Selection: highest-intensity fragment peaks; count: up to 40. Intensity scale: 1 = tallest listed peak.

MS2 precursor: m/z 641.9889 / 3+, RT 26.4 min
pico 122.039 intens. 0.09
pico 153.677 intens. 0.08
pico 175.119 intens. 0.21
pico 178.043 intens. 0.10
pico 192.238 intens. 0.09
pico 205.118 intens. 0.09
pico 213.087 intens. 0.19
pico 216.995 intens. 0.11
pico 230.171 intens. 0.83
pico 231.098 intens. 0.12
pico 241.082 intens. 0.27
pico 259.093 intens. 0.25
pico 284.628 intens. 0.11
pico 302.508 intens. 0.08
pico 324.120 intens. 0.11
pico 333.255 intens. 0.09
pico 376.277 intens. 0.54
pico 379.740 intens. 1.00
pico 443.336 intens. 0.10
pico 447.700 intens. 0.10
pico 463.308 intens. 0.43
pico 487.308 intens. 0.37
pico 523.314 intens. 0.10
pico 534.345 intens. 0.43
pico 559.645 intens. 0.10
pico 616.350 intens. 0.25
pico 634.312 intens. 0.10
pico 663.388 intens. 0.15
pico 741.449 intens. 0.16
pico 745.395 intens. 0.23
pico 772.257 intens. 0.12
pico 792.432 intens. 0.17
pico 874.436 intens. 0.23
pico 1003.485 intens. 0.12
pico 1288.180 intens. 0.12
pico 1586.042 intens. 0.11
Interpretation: K[+229.1629]EEEEEEEEASK[+229.1629]
Est. probability: 0.98
Calculated mass: 1922.9362 Da
Error: +4.5 ppm
Intensity explained: 48%
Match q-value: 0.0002
Species: Mus musculus
Stretches of unproven order: K1-E2
Peaks accounted for: 376.277 (y1), 463.308 (y2), 534.345 (y3), 663.388 (y4), 792.432 (y5), 487.308 (b2), 616.350 (b3), 745.395 (b4), 874.436 (b5), 1003.485 (b6), 230.171 (tag ion)

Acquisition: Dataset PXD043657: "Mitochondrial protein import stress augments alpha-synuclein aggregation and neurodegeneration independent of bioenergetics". The sample derives from Mus musculus. The sample: material: spinal cord, Triton X-100 insoluble fraction; extract: 0.5% Triton X-100 insoluble fraction. Proteolysis was carried out with trypsin. The instrument was Orbitrap Fusion Lumos.